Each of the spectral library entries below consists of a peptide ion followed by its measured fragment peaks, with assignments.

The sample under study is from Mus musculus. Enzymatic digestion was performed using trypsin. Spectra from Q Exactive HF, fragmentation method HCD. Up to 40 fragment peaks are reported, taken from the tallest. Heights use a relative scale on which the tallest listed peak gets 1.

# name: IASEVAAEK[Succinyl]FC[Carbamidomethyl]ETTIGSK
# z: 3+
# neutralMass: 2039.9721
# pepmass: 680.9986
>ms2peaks
- 101.071	0.090
- 102.055	0.130 "imm E"
- 110.072	0.260
- 120.081	0.917 "imm F"
- 129.102	0.441 "y(1)-H2O"
- 130.086	0.138 "y(1)-NH3"
- 133.043	0.092 "imm C(cam)"
- 136.075	0.258
- 147.112	0.272 "y(1)"
- 157.133	0.342 "a(2)"
- 159.091	0.124
- 165.102	0.084
- 168.102	0.158
- 169.133	0.084
- 173.128	0.157
- 175.119	0.210
- 183.113	0.087
- 184.096	1.000
- 185.128	0.261 "b(2)"
- 199.071	0.080 "internal-SE-H2O"
- 201.123	0.248
- 217.081	0.181 "internal-SE"
- 234.145	0.159 "y(2)"
- 272.164	0.100 "b(3)"
- 291.166	0.419 "y(3)"
- 304.667	0.105
- 316.150	0.134 "internal-SEV"
- 340.149	0.138 "internal-EK[Succinyl]-H2O"
- 358.161	0.091 "internal-EK[Succinyl]"
- 387.185	0.146 "internal-ASEV"
- 404.249	0.140 "y(4)"
- 429.198	0.080 "internal-AEK[Succinyl]"
- 458.223	0.099
- 505.298	0.132 "y(5)"
- 589.273	0.154
- 606.344	0.188 "y(6)"
- 735.391	0.228 "y(7)"
- 895.421	0.317 "y(8)"
- 896.410	0.123
- 1042.479	0.190 "y(9)"
Reliability: high

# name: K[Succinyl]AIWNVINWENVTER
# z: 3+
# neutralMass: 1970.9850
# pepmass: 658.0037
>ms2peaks
- 110.072	0.155
- 120.081	0.384
- 129.103	0.263
- 130.065	0.461
- 132.081	0.112
- 136.076	0.209
- 159.092	1.000 "imm W"
- 169.134	0.138
- 170.060	0.092
- 175.119	0.523 "y(1)"
- 184.097	0.545
- 186.124	0.181 "internal-NV-CO"
- 197.129	0.171
- 201.124	0.164 "a(1)"
- 214.119	0.486 "internal-NV"
- 228.134	0.149 "internal-IN"
- 272.159	0.231 "a(2)"
- 273.135	0.179 "internal-WN-CO"
- 284.103	0.132
- 300.155	0.401 "b(2)"
- 301.129	0.296 "internal-WN"
- 400.197	0.116 "internal-WNV"
- 405.209	0.286 "y(3)"
- 413.240	0.529 "b(3)"
- 504.278	0.161 "y(4)"
- 513.273	0.126
- 584.315	0.097
- 599.320	0.099 "b(4)"
- 601.291	0.121 "y(5)-NH3"
- 618.322	0.620 "y(5)"
- 696.335	0.128 "b(5)-NH3"
- 713.363	0.436 "b(5)"
- 747.364	0.582 "y(6)"
- 795.410	0.131 "b(6)-NH3"
- 812.432	0.374 "b(6)"
- 933.441	0.354 "y(7)"
- 1002.521	0.101
- 1030.468	0.179 "y(8)-NH3"
- 1047.487	0.796 "y(8)"
- 1160.562	0.099 "y(9)"
Reliability: high

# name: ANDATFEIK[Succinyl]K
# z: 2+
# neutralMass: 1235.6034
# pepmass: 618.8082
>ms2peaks
- 110.071	0.359
- 120.081	0.273 "imm F"
- 129.102	0.491 "y(1)-H2O"
- 130.086	0.279 "y(1)-NH3"
- 136.075	0.691
- 141.065	0.426
- 147.112	0.555 "y(1)"
- 158.092	0.245 "a(2)"
- 159.076	0.123 "internal-DA-CO"
- 161.092	0.187
- 168.102	0.145
- 169.061	0.500 "b(2)-NH3"
- 173.092	0.126 "internal-AT"
- 175.118	0.202
- 184.096	1.000
- 185.129	0.108
- 186.087	0.798 "b(2)"
- 187.071	0.116 "internal-DA"
- 215.138	0.107
- 217.046	0.118
- 217.071	0.693
- 230.077	0.284 "internal-ND"
- 245.112	0.122
- 258.144	0.118
- 277.117	0.140 "internal-FE"
- 283.102	0.099 "b(3)-H2O"
- 284.087	0.317 "b(3)-NH3"
- 301.113	0.789 "b(3)"
- 304.689	0.154
- 327.130	0.279
- 342.205	0.142
- 355.123	0.223 "b(4)-NH3"
- 357.213	0.142 "y(2)-H2O"
- 375.223	0.882 "y(2)"
- 378.164	0.197 "internal-TFE"
- 488.308	0.265 "y(3)"
- 764.421	0.351 "y(5)"
- 865.461	0.280 "y(6)"
- 936.497	0.152 "y(7)"
- 1051.538	0.144 "y(8)"
Reliability: high